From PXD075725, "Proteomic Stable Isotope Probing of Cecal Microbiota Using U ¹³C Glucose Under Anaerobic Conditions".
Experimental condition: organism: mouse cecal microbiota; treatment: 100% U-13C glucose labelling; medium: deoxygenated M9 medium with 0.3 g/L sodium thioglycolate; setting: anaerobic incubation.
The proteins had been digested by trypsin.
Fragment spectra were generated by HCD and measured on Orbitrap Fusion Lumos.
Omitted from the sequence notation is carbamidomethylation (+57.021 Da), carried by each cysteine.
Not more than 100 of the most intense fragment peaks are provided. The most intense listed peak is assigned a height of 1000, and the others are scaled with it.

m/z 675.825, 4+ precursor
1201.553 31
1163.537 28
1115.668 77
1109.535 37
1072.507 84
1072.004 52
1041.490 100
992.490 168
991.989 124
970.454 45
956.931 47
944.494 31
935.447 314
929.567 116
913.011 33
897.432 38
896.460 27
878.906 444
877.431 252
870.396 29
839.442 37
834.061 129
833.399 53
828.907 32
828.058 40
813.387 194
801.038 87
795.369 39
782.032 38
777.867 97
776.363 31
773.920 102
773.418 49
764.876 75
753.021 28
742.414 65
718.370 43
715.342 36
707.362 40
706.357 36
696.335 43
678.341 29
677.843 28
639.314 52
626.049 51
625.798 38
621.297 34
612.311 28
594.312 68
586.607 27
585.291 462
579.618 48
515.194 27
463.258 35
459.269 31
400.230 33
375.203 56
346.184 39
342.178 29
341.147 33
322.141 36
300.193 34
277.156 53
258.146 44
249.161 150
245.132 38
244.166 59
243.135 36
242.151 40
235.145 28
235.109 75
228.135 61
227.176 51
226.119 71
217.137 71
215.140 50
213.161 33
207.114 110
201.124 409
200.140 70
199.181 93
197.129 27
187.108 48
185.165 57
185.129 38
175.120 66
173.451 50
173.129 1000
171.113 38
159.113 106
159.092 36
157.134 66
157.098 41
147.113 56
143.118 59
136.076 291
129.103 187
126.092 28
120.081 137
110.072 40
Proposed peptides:
* TVVGSNCLIMAYNHVAHDCVIGNR (confident, 99%)
Mods: only the fixed ones | Chemical formula: C113H182N36O35S3 | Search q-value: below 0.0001 | Order not fixed by the main ion series: T1-V2, H14-V15, C19-V20, G22-N23
Fragment annotation:
| m/z | ion |
|---|---|
| 110.07 | imm H |
| 129.10 | int(VG-CO) |
| 136.08 | imm Y |
| 143.12 | int(VA-CO) |
| 157.10 | int(VG) |
| 171.11 | int(VA) |
| 173.13 | a2 |
| 175.12 | y1 |
| 185.17 | int(VI-CO) |
| 199.18 | int(LI-CO) |
| 201.12 | b2 |
| 207.11 | int(AY-CO) |
| 213.16 | int(VI) |
| 217.14 | int(IM-CO) |
| 227.18 | int(LI) |
| 235.11 | int(AY) |
| 245.13 | int(IM) |
| 300.19 | b3 |
| 346.18 | y3 |
| 459.27 | y4 |
| 625.80 | y22^4 |
| 626.05 | y22^4 isotope |
| 639.31 | y11^2 |
| 696.34 | y12^2 |
| 718.37 | y6 |
| 753.02 | y19^3 |
| 777.87 | y13^2 |
| 782.03 | y20^3 |
| 801.04 | y21^3 |
| 813.39 | y14^2 |
| 833.40 | y7 |
| 834.06 | y22^3 |
| 870.40 | y15-NH3^2 |
| 878.91 | y15^2 |
| 935.45 | y16^2 |
| 944.49 | b9 |
| 970.45 | y8 |
| 991.99 | y17^2 |
| 992.49 | y17^2 isotope |
| 1041.49 | y9 |
| 1072.00 | y18^2 |
| 1072.51 | y18^2 isotope |
| 1163.54 | y20-H2O^2 |